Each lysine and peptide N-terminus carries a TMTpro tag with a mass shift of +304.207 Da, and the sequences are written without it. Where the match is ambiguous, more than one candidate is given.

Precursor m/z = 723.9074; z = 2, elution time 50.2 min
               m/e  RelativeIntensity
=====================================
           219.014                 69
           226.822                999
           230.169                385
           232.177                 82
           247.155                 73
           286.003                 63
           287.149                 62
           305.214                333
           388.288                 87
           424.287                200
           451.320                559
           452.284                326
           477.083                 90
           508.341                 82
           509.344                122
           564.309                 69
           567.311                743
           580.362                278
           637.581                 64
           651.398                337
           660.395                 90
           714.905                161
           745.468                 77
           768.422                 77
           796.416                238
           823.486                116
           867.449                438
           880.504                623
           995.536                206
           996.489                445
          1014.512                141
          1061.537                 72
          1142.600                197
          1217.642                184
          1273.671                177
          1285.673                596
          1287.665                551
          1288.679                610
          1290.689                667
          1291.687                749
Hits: {"FDGTAAEK": "99%"}
Molecular formula: C52[13C]14H105N11[15N]4O20 | Monoisotopic mass: 1445.8011 Da | Mass error: -0.6 ppm | Share of listed intensity explained: 44% | Backbone bonds with an ion: 6 of 7 | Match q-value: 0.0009 | Species: Bdellovibrio bacteriovorus | Neutral mass: 1445.800 Da | Residues the ladder does not order: T4-A5
Peak annotations:
  567.311 b2
  880.504 y6
  451.320 y1
  996.489 b7
  867.449 b6
  651.398 y3
  305.214 cleaved tag
  452.284 b1
  580.362 y2
  796.416 b5
  995.536 y7
  424.287 a1
  714.905 precursor-H2O 2+
  823.486 y5
  768.422 a5

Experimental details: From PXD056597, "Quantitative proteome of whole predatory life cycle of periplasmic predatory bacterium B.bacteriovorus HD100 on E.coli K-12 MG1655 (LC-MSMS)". The specimen is from Bdellovibrio bacteriovorus HD100. Sample details: strain: HD100 and K-12 MG1655; material: cell pellet; genotype: wild type; medium: Ca/HEPES buffer. Digestion protease: trypsin. Source instrument: Orbitrap Fusion Lumos.